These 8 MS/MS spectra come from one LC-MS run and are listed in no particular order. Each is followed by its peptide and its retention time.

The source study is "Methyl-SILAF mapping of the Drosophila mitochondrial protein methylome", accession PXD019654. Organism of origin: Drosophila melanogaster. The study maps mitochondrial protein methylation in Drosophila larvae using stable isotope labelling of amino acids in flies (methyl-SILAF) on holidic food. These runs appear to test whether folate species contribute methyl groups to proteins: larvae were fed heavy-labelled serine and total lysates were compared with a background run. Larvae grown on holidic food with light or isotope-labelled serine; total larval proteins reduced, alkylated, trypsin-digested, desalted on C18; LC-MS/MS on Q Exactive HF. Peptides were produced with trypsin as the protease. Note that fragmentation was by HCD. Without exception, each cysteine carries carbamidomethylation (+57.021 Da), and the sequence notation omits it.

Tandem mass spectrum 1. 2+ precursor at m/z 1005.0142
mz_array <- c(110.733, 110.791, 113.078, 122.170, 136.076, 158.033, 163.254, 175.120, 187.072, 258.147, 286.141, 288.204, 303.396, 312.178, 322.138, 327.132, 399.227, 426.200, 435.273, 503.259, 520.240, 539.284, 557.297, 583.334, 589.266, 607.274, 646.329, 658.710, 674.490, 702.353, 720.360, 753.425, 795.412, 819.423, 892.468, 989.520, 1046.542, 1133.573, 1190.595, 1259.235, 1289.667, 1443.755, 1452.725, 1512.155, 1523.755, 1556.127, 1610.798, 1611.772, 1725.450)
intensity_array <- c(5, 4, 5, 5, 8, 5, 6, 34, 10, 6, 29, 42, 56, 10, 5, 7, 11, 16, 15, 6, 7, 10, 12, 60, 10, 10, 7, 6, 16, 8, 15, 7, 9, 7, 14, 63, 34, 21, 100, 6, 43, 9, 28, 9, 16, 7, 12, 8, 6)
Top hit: GEVLSAYVGSGPPPDTGLHR (99%)
Annotation: immonium Y 136.076 | y1 175.120 | b2 187.072 | a3 258.147 | b3 286.141 | y2 312.178 | b4 399.227 | b6-H2O 539.284 | b6 557.297 | y5 583.334 | b7-H2O 702.353 | b7 720.360 | y7 795.412 | b8 819.423 | y8 892.468 | y9 989.520 | y10 1046.542 | y11 1133.573 | y12 1190.595 | y13 1289.667 | y14 1452.725 | y15 1523.755 | y16 1610.798
Recorded at 93.3 min

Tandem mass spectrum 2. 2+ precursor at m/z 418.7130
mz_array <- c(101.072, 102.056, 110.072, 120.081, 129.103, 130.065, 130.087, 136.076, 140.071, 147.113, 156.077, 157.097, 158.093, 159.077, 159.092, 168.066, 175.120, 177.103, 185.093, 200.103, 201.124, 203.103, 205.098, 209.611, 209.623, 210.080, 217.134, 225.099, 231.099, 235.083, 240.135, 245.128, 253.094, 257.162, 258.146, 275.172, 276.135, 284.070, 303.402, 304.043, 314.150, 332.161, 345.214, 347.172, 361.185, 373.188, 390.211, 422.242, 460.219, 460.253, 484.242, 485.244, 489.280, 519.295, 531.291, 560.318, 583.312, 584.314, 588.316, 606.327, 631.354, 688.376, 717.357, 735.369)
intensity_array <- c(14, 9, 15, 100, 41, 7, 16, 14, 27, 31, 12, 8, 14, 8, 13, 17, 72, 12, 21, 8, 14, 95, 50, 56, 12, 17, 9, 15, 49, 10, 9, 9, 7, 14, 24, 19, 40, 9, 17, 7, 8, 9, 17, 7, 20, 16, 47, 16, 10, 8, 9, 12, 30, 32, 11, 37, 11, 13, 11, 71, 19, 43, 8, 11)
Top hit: TESPFQK (99%)
Annotation: immonium Q 101.072 | immonium E 102.056 | immonium F 120.081 | y1-H2O 129.103 | y1-NH3 130.087 | y1 147.113 | a2 203.103 | b2 231.099 | y2-H2O 257.162 | y2-NH3 258.146 | y2 275.172 | int(SPF-H2O) 314.150 | int(SPF) 332.161 | int(PFQ) 373.188 | y3 422.242 | int(SPFQ) 460.219 | y4 519.295 | y5-H2O 588.316 | y5 606.327 | y6-H2O 717.357 | y6 735.369
Probable second peptide in the scan: FGAAVGASR [z=2] - y1 175.120 | b2 205.098 | b3 276.135 | b4 347.172 | y4 390.211 | y5 489.280 | y6 560.318 | y7 631.354 | y8 688.376
Recorded at 55.1 min

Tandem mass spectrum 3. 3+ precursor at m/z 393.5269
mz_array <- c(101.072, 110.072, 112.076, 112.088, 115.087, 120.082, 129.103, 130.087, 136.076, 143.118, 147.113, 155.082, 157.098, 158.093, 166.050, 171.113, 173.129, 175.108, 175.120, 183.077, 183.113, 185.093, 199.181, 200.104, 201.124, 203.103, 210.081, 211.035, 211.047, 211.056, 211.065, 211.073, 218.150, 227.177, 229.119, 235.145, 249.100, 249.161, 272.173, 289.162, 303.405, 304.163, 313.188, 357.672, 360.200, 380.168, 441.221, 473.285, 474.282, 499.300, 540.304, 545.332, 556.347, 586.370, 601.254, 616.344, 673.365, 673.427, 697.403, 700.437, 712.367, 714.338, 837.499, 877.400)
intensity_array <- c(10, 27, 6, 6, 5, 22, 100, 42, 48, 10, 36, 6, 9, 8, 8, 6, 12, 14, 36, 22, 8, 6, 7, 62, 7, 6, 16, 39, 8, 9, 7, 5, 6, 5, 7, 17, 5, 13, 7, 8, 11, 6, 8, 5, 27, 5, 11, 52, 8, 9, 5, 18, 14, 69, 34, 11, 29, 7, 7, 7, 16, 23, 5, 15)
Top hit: TTVYICHER (99%)
Annotation: immonium H 110.072 | immonium R-NH3 112.088 | immonium Y 136.076 | y1-NH3 158.093 | a2 175.108 | y1 175.120 | b2-H2O 185.093 | b2 203.103 | y2 304.163 | y5^2+ 357.672 | y3 441.221 | y4 601.254 | y5 714.338 | y6 877.400
Recorded at 53.9 min

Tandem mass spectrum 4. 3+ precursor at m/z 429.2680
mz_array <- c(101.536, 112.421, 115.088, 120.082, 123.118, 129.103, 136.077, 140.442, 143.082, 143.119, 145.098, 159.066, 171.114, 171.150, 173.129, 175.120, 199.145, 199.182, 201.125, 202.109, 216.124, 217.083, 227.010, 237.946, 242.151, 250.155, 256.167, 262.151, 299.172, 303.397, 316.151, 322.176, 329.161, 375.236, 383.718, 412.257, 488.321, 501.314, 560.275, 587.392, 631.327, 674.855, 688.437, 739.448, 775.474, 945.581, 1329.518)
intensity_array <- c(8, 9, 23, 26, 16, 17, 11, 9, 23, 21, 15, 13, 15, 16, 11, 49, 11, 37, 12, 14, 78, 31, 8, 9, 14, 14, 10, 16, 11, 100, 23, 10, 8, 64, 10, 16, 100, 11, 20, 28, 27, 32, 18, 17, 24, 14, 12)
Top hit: AAVVGISTVILSR (99%)
Annotation: a2 115.088 | b2 143.082 | y1 175.120 | b3 242.151 | int(VVG) 256.167 | y2 262.151 | y3 375.236 | y4 488.321 | y5 587.392 | y6 688.437 | y7 775.474 | y9 945.581
Recorded at 114.7 min

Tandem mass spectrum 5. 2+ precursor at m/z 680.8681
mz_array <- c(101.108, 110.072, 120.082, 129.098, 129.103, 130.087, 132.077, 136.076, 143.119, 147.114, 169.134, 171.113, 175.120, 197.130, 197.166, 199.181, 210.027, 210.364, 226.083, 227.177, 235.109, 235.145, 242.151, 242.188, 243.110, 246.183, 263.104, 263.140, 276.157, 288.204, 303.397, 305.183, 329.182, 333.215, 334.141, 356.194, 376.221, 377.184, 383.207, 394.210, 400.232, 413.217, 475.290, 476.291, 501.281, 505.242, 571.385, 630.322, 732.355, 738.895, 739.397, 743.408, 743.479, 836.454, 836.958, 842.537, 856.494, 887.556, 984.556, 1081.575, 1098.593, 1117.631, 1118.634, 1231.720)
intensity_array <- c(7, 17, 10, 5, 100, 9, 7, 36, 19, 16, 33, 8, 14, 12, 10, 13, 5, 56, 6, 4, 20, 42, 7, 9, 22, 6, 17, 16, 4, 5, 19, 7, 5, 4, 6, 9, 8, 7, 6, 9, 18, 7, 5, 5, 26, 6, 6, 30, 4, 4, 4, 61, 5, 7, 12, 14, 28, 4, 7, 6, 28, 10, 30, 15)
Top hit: YVNQLLETPQR (99%)
Annotation: immonium Y 136.076 | y1 175.120 | a2 235.145 | b2 263.140 | int(NQL) 356.194 | b3 377.184 | y3-NH3 383.207 | y3 400.232 | y4 501.281 | b4 505.242 | y5 630.322 | y6 743.408 | y7 856.494 | y8 984.556 | y9-NH3 1081.575 | y9 1098.593
Probable second peptide in the scan: KIGGDVTVLVAGTK [z=2] - y1 147.114 | b2 242.188 | y3 305.183 | y4 376.221 | y5 475.290 | y9 887.556
Recorded at 85.9 min

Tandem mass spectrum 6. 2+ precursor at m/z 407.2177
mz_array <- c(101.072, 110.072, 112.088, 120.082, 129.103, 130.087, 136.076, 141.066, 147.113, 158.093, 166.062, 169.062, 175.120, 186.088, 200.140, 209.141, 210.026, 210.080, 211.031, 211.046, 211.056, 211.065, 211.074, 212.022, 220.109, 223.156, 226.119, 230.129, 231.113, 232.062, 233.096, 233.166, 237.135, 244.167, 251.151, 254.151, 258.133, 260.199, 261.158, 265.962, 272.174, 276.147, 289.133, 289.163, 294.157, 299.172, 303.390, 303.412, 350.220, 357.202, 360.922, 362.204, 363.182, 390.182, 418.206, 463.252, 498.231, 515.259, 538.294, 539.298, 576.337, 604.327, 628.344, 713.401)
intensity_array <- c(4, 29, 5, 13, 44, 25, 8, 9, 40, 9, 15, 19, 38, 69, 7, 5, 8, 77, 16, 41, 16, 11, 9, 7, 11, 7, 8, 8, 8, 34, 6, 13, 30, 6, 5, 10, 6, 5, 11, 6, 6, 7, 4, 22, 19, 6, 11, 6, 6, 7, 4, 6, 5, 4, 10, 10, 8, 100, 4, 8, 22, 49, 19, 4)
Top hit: ANLPENR (99%)
Annotation: immonium R-NH3 112.088 | a2 158.093 | b2-NH3 169.062 | y1 175.120 | b2 186.088 | y4^2+ 258.133 | y2 289.163 | b3 299.172 | y6-NH3^2+ 363.182 | y3 418.206 | y4-NH3 498.231 | y4 515.259 | y5 628.344
Recorded at 43.1 min

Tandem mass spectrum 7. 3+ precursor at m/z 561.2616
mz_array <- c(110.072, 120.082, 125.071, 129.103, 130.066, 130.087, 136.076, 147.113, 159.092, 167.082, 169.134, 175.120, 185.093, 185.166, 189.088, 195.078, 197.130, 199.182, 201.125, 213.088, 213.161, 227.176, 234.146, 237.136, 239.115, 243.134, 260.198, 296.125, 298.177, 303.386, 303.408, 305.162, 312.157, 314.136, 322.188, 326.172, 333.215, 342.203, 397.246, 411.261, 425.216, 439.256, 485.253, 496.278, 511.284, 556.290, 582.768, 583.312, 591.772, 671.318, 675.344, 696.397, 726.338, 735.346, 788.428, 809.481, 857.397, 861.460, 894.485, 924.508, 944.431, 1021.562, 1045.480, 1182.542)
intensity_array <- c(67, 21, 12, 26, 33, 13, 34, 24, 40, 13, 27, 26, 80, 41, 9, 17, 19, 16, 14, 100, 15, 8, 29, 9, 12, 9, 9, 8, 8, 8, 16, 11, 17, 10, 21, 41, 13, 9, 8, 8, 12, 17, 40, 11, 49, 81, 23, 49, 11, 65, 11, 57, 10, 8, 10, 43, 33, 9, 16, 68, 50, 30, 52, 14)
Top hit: DPTSVHTSWDAYFR (99%)
Annotation: immonium H 110.072 | immonium F 120.082 | immonium Y 136.076 | immonium W 159.092 | y1 175.120 | a2 185.093 | int(TS) 189.088 | b2-H2O 195.078 | b2 213.088 | int(VH) 237.136 | int(HT) 239.115 | b3-H2O 296.125 | y2-NH3 305.162 | b3 314.136 | y2 322.188 | int(TSVH) 425.216 | y3 485.253 | y4 556.290 | y9-H2O^2+ 582.768 | y9^2+ 591.772 | y5 671.318 | y12-H2O^2+ 726.338 | y12^2+ 735.346 | y6 857.397 | y7 944.431 | y8 1045.480 | y9 1182.542
Recorded at 108.5 min

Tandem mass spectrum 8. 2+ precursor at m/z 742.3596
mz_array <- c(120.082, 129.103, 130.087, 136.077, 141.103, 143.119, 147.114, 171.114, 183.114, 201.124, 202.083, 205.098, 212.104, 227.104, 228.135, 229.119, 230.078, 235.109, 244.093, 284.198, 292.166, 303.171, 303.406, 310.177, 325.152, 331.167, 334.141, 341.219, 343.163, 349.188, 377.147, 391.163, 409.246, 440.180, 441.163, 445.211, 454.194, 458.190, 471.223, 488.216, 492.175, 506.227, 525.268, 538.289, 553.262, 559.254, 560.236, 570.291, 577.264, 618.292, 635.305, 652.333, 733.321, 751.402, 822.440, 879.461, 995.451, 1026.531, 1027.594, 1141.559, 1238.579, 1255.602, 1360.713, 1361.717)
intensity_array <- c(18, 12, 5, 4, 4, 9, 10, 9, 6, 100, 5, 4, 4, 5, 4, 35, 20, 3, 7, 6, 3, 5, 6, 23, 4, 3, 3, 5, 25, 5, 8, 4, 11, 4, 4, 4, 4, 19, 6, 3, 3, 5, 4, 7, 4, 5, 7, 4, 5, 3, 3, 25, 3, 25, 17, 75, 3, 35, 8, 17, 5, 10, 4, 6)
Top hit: DLNDFGAVNEVYK (99%)
Annotation: immonium F 120.082 | y1-H2O 129.103 | y1-NH3 130.087 | immonium Y 136.077 | int(AV-CO) 143.119 | y1 147.114 | int(AV) 171.114 | a2 201.124 | int(ND-CO) 202.083 | int(FG) 205.098 | int(LN) 228.135 | b2 229.119 | int(ND) 230.078 | int(NE) 244.093 | y2-H2O 292.166 | y2 310.177 | b3-H2O 325.152 | b3 343.163 | int(NDF) 377.147 | int(DFGA) 391.163 | y3 409.246 | b4-H2O 440.180 | b4-NH3 441.163 | b4 458.190 | int(NEVY) 506.227 | y4 538.289 | y5-NH3 635.305 | y5 652.333 | b7 733.321 | y6 751.402 | y7 822.440 | y8 879.461 | y9 1026.531 | y10 1141.559 | y11-NH3 1238.579 | y11 1255.602
Recorded at 102.9 min